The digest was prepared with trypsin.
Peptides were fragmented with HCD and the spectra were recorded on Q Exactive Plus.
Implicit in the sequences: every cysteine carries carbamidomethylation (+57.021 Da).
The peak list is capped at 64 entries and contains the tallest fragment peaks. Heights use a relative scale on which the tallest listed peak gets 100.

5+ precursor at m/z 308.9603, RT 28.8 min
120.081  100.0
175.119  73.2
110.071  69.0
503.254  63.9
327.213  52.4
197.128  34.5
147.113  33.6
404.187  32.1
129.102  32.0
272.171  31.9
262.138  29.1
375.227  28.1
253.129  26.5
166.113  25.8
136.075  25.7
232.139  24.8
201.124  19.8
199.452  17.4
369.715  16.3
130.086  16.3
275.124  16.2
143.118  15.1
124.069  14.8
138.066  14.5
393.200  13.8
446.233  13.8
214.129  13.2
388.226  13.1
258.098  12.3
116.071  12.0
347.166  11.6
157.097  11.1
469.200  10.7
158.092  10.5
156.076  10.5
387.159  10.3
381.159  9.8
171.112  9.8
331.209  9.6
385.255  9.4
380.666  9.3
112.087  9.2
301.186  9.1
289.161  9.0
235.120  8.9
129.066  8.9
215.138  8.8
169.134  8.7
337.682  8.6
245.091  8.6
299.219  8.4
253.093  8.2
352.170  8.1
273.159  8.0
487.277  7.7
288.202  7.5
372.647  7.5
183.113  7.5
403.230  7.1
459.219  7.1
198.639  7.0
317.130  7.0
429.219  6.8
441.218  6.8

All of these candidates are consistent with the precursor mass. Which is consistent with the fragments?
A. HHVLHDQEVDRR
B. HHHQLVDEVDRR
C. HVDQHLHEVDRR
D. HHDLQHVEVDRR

Option: A; peptide: HHVLHDQEVDRR.

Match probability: 99%
Explained peaks: {"110.07": "H immonium", "112.09": "R-NH3 immonium", "138.07": "b2²⁺", "158.09": "y1-NH3", "166.11": "y2²⁺", "175.12": "y1", "273.16": "y4²⁺", "275.12": "b2", "337.68": "y5²⁺", "352.17": "y8³⁺", "393.20": "y6-NH3²⁺", "404.19": "b10³⁺", "429.22": "y3-NH3", "459.22": "y7²⁺", "487.28": "b4"}